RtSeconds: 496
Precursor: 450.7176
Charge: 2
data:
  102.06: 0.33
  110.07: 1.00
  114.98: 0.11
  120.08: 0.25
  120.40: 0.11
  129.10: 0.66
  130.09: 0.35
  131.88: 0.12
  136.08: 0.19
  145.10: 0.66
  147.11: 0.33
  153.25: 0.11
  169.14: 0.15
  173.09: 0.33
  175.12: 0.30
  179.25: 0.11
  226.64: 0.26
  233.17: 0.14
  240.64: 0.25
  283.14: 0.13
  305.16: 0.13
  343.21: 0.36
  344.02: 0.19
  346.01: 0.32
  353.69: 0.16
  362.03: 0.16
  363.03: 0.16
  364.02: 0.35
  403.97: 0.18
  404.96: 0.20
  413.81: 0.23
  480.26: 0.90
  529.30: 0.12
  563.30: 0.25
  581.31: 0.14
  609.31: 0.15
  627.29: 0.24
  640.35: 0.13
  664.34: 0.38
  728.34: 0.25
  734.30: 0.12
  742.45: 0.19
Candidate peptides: {"TATM[+15.9949]SAFR": "near certain"}
Mods: oxidation on M4
Chemical formula: C37H61N11O13S
Monoisotopic mass: 899.4171 Da
Share of listed intensity explained: 33%
Cleavages seen: 4 of 7
From protein: Elongation factor G, mitochondrial (MEF1, P25039)
Protein's organism: Saccharomyces cerevisiae
Precursor neutral mass: 899.421 Da
Stretches of unproven order: T1-A2, S5-F7
Peak assignments: 175.12 y1; 480.26 y4; 627.29 y5; 728.34 y6; 173.09 b2; 305.16 y2-NH3; 563.30 y5-CH4SO; 664.34 y6-CH4SO; 145.10 a2; 120.08 F immonium

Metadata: Species: Saccharomyces cerevisiae. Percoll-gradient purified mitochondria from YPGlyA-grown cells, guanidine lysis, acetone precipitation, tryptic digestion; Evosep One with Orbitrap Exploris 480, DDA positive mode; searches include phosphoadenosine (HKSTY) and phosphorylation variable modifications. Conditions of this sample: material: mitochondria; genotype: wild type; method: Orbitrap Exploris 480, DDA positive mode. Protein cleavage by trypsin. Peptides were fragmented with HCD.